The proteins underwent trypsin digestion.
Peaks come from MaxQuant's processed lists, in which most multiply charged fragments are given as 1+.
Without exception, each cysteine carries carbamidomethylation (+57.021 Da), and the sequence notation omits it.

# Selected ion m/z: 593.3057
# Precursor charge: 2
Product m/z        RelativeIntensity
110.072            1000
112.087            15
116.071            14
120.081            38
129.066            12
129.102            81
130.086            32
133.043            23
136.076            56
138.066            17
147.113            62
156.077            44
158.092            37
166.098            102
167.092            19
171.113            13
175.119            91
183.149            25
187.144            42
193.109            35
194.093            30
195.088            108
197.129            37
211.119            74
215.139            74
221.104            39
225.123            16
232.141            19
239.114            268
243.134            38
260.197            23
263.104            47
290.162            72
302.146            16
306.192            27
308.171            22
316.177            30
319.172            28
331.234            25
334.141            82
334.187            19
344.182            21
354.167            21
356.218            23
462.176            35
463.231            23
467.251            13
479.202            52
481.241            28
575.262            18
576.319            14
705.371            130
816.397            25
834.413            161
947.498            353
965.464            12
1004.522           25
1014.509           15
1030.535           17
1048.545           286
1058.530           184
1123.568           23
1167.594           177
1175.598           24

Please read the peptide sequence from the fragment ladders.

The uncharged mass of the precursor at m/z 593.3057 (2+) is 1184.597 Da.

y-ion ladder, read starting at the C-terminus, from H2O plus a proton (19.018):
y1 175.119: +156.101 = R
y2 232.141: +57.022 = G
y3 319.172: +87.031 = S
y4 479.202: +160.030 = C(+57.02)
y6 705.371: +226.169 = maybe L/I + L/I
y7 834.413: +129.042 = E
y8 947.498: +113.085 = L/I
y9 1048.545: +101.047 = T
What remains between the final y ion and the whole peptide (MH+)? 137.06 = H

b series | from N-terminus | start H+ (1.007):
b2 239.114: +238.107 = possibly H + T
b4 481.241: +242.127 = possibly E + L/I, or K + N

Partial sequence: HTLE<226.169>CSGR. Any L could be I.

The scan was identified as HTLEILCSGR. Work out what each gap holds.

IL accounts for the 226.169 gap (calc. 226.168).
The whole peptide comes to 1184.597 Da, against 1184.597 measured.

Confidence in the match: firm
Peak labels:
imm. H: 110.072
imm. R-NH3: 112.087
imm. C(cam): 133.043
y1-NH3: 158.092
y1: 175.119
TL-CO internal: 187.144
TL-H2O internal: 197.129
a2: 211.119
TL internal: 215.139
b2-H2O: 221.104
LE-H2O internal: 225.123
y2: 232.141
b2: 239.114
LE internal: 243.134
y3-NH3: 302.146
y3: 319.172
b3-H2O: 334.187
y6-H2O^2+: 344.182
LEI internal: 356.218
y4-NH3: 462.176
b4-H2O: 463.231
y4: 479.202
b4: 481.241
y5-NH3: 575.262
b5-H2O: 576.319
y6: 705.371
y7-H2O: 816.397
y7: 834.413
y8: 947.498
y9-H2O: 1030.535
y9: 1048.545